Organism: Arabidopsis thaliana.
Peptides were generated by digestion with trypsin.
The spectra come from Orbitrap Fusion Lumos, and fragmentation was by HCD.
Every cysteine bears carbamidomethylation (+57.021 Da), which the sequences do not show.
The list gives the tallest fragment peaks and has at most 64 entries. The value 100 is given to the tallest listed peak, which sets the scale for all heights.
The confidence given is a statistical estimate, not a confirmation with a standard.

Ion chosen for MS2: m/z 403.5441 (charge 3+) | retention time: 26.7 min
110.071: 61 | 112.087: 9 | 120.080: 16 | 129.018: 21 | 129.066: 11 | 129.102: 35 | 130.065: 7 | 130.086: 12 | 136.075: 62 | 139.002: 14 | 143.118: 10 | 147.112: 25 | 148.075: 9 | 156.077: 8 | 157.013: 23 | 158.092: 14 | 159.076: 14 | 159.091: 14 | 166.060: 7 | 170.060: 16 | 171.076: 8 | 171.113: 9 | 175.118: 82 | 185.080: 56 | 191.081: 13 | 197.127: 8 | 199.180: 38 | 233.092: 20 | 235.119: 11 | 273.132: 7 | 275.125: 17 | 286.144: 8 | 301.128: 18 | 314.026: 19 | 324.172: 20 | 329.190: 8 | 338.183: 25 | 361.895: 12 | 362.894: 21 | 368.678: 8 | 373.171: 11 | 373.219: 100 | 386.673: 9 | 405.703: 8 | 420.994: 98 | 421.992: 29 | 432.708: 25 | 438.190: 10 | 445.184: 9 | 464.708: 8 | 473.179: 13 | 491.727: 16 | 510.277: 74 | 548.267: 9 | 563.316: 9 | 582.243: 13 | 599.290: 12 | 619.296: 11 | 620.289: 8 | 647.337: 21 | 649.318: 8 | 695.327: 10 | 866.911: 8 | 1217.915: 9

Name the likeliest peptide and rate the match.
  LLGDYHHPTR: 99%

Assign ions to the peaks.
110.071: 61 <imm(H)> | 112.087: 9 <imm(R-NH3)> | 120.080: 16 <none> | 129.018: 21 <none> | 129.066: 11 <none> | 129.102: 35 <none> | 130.065: 7 <none> | 130.086: 12 <none> | 136.075: 62 <imm(Y)> | 139.002: 14 <none> | 143.118: 10 <none> | 147.112: 25 <none> | 148.075: 9 <none> | 156.077: 8 <none> | 157.013: 23 <none> | 158.092: 14 <y1-NH3> | 159.076: 14 <none> | 159.091: 14 <none> | 166.060: 7 <none> | 170.060: 16 <none> | 171.076: 8 <none> | 171.113: 9 <none> | 175.118: 82 <y1> | 185.080: 56 <none> | 191.081: 13 <none> | 197.127: 8 <none> | 199.180: 38 <a2> | 233.092: 20 <none> | 235.119: 11 <none> | 273.132: 7 <none> | 275.125: 17 <none> | 286.144: 8 <none> | 301.128: 18 <none> | 314.026: 19 <none> | 324.172: 20 <y5²⁺> | 329.190: 8 <none> | 338.183: 25 <none> | 361.895: 12 <none> | 362.894: 21 <none> | 368.678: 8 <none> | 373.171: 11 <none> | 373.219: 100 <y3> | 386.673: 9 <none> | 405.703: 8 <y6²⁺> | 420.994: 98 <none> | 421.992: 29 <none> | 432.708: 25 <none> | 438.190: 10 <int(YHH)> | 445.184: 9 <none> | 464.708: 8 <none> | 473.179: 13 <int(GDYH)> | 491.727: 16 <y8²⁺> | 510.277: 74 <y4> | 548.267: 9 <y9²⁺> | 563.316: 9 <none> | 582.243: 13 <none> | 599.290: 12 <none> | 619.296: 11 <none> | 620.289: 8 <none> | 647.337: 21 <y5> | 649.318: 8 <none> | 695.327: 10 <none> | 866.911: 8 <none> | 1217.915: 9 <none>